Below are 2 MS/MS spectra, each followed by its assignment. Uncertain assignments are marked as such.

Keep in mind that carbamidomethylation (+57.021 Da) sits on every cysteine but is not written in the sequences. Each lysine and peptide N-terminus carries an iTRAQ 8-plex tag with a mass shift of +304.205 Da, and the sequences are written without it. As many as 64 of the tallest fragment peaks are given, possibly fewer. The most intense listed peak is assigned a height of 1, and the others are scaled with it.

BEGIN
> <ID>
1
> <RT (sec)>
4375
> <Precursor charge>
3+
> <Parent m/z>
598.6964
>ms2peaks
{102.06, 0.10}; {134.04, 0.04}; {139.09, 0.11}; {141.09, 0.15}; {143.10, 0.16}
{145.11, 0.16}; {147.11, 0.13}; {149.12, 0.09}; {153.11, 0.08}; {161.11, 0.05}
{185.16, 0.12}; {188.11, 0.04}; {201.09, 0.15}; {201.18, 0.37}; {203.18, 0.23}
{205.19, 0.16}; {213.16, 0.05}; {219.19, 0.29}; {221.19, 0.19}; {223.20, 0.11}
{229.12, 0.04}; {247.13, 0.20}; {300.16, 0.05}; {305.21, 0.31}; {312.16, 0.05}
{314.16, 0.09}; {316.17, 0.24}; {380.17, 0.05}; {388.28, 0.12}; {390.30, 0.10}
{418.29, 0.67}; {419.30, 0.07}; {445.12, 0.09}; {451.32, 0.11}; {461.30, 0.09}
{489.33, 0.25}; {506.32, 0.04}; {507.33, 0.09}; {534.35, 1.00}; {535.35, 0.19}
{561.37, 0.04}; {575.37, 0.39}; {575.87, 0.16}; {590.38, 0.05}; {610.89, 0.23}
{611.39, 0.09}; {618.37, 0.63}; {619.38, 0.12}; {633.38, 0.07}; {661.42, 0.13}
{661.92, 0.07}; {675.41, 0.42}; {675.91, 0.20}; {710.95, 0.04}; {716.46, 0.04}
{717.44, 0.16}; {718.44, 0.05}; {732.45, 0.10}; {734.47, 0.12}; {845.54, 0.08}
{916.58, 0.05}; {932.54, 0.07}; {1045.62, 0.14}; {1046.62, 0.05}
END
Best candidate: TAGGAAQAAAIKR, 45%
Neutral mass: 1793.067 Da
Fragment annotation:
312.16 y6^3+
506.32 a3
534.35 b3
535.35 b3 13C
590.38 y2-NH3
845.54 y5-NH3
916.58 y6-NH3
932.54 b8

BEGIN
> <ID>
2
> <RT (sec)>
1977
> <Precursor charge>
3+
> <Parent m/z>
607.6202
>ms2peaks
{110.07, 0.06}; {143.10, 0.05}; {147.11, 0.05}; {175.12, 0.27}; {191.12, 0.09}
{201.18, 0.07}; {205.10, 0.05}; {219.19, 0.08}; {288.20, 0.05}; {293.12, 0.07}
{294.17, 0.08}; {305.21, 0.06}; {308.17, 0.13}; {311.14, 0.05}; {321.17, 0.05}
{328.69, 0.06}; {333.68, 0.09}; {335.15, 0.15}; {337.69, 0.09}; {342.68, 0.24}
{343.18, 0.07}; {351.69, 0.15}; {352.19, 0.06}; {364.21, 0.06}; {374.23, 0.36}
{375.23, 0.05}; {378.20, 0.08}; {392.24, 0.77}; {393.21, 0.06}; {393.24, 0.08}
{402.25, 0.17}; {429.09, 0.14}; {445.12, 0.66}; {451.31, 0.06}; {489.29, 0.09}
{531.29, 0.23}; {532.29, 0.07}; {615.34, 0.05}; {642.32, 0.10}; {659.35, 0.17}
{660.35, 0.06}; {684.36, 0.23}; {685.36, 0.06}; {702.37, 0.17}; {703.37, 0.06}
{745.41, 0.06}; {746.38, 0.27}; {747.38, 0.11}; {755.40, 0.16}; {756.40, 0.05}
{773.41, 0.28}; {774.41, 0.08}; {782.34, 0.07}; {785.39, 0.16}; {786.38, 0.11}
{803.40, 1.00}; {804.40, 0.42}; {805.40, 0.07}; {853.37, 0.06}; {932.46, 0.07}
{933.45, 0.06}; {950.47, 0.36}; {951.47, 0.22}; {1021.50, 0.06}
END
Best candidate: no confident match
Neutral mass: 1819.839 Da

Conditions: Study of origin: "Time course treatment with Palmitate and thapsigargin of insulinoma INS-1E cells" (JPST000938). Source organism: Rattus rattus. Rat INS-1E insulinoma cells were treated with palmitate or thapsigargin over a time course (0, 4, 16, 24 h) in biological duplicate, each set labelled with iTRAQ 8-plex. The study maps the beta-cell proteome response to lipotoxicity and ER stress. Peptides were produced with trypsin as the protease. The fragmentation method was HCD, and the measurements were made on LTQ Orbitrap Velos. MS2 resolution: low (0.5 m/z tolerance).